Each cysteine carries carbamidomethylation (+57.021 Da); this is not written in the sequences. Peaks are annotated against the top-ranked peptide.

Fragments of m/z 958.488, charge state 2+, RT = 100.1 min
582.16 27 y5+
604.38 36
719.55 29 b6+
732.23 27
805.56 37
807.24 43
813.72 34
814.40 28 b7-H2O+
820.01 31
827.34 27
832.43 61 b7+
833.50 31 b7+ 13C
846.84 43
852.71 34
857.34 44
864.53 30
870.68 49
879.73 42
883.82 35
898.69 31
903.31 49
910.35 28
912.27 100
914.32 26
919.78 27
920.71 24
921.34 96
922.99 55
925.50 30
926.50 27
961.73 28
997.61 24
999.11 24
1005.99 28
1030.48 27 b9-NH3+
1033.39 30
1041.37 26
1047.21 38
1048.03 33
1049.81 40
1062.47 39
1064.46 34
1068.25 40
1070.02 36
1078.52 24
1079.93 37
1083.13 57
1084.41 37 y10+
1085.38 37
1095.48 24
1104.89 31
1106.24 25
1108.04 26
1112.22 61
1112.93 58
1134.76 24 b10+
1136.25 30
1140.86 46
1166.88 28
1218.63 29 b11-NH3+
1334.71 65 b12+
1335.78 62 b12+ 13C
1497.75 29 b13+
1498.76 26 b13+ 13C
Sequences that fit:
- DLKFSQIQSSTVYELTG (prob. 98%)
PTMs: none; Elemental formula: C85H134N20O30; Explained intensity: 20%; Cleavages seen: 5 of 16; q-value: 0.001; Protein's organism: Schizosaccharomyces pombe; Residues the ladder does not order: D1-Q6, Q8-S10, T11-V12, E14-G17

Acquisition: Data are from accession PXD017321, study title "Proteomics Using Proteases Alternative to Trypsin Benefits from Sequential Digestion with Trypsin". The analysed material came from Schizosaccharomyces pombe OY26. The sample: strain: oy26; material: whole cell lysate; extract: in-gel digest with AspN. Enzymatic digestion was performed using Asp-N. Setup: LTQ Orbitrap Elite, CID. Fragment tolerance: 0.5 m/z.